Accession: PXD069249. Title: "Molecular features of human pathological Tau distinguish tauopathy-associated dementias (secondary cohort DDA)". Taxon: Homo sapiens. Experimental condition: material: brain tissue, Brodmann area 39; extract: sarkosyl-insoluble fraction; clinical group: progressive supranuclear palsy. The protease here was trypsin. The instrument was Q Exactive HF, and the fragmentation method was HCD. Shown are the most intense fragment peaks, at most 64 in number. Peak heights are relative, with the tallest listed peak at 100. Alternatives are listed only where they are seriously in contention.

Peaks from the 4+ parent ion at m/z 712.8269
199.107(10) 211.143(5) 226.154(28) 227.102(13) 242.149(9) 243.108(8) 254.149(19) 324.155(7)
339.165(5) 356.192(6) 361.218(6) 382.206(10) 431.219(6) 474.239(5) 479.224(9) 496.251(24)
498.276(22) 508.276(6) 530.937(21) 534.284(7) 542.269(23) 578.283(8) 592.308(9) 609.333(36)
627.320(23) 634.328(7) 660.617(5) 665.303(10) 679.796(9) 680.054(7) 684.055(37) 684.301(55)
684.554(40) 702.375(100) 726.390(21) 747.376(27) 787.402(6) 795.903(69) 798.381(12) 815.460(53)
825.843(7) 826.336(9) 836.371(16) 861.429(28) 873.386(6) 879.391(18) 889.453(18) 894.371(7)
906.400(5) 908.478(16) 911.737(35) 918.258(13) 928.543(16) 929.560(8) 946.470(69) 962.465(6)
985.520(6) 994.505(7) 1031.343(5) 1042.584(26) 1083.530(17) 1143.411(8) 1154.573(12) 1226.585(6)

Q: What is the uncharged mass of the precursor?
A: In daltons, 2847.278, from (m/z − 1.00728) × 4.

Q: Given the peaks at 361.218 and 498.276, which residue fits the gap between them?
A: The gap equals 137.058 and corresponds to histidine (H), which has a residue mass of 137.059.

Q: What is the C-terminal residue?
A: R = arginine.

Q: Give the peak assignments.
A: 211.14 [b2], 324.16 [int PPE], 361.22 [y3], 498.28 [y4], 508.28 [int PPEIA], 530.94 [y14^3], 542.27 [y9^2], 627.32 [y5], 634.33 [y11^2], 684.55 [y25^4], 726.39 [y6], 747.38 [y13^2], 795.90 [y14^2], 889.45 [y7], 908.48 [y16^2], 946.47 [y8], 1083.53 [y9], 1154.57 [y10]

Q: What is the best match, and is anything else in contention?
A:
#1 LPECEADDGCPKPPEIAHGYVEHSVR (0.90)